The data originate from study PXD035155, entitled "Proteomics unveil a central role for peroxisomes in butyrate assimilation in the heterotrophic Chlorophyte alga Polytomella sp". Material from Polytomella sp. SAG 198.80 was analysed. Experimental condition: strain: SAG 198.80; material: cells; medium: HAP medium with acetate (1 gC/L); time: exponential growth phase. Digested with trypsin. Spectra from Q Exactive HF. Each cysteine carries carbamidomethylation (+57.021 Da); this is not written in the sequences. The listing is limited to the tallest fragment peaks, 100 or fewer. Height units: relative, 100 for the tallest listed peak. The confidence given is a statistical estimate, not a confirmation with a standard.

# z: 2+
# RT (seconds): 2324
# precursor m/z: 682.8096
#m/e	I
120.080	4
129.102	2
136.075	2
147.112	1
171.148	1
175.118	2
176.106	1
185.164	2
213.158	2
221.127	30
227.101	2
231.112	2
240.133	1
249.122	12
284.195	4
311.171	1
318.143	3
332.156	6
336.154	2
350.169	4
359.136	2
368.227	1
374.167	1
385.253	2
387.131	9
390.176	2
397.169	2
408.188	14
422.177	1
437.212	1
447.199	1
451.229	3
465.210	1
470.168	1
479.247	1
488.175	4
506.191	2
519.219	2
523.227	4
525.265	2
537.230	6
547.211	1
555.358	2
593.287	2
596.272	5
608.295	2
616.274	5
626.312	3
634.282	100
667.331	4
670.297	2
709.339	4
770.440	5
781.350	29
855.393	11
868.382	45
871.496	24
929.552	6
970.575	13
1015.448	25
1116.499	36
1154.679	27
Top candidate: TFTFSFPECTK
P(correct): 99%
Modifications: only the fixed ones
Theoretical neutral mass: 1363.6118 Da
Precursor error: -5.3 ppm
Explained intensity: 69%
Backbone bonds with an ion: 8 of 10
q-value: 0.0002
Neutral mass: 1363.605 Da
Annotated peaks:
mz,ion
147.112,y1
408.188,y3
537.230,y4
634.282,y5
781.350,y6
868.382,y7
1015.448,y8
1116.499,y9
249.122,b2
350.169,b3
129.102,y1-H2O
390.176,y3-H2O
519.219,y4-H2O
616.274,y5-H2O
231.112,b2-H2O
332.156,b3-H2O
221.127,a2
227.101,int(PE)
318.143,int(TFS-H2O)
336.154,int(TFS)
374.167,int(FPE)
387.131,int(PEC)
488.175,int(PECT)
120.080,imm. F